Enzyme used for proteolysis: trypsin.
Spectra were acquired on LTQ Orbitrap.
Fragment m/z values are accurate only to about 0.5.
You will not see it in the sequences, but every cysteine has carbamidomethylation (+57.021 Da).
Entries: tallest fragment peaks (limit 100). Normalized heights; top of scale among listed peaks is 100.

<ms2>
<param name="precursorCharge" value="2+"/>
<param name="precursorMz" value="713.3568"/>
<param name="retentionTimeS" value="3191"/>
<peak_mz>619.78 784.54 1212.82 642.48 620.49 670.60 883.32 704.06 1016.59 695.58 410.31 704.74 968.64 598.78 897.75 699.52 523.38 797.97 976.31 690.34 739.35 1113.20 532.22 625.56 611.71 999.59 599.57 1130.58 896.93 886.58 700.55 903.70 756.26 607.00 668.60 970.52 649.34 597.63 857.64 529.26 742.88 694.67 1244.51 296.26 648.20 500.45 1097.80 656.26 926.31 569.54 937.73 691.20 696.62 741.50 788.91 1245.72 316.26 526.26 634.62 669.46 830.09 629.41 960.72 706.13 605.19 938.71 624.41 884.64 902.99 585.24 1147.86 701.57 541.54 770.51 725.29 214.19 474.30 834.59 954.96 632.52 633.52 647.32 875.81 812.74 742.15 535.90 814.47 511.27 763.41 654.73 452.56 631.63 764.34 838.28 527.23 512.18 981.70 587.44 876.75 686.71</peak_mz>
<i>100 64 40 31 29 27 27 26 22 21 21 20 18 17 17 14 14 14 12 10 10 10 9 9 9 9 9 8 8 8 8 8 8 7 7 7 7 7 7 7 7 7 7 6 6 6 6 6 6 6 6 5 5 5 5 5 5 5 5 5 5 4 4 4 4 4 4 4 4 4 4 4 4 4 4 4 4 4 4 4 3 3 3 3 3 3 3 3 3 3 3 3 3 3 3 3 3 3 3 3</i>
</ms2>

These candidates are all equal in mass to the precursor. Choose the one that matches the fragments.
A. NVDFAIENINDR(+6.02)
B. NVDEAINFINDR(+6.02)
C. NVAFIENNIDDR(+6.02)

B: NVDEAINFINDR(+6.02). b and y ion matches: 13 for A, 19 for B and 7 for C.

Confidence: 99%
Assigned peaks: 214.19 (b2), 296.26 (y2), 410.31 (y3), 511.27 (b5-H2O), 523.38 (y4), 529.26 (b5), 624.41 (b6-H2O), 642.48 (b6), 670.60 (y5), 704.74 (precursor-H2O^2+), 739.35 (b7-NH3), 784.54 (y6), 886.58 (b8-NH3), 897.75 (y7), 968.64 (y8), 999.59 (b9-NH3), 1016.59 (b9), 1130.58 (b10), 1212.82 (y10), 1245.72 (b11)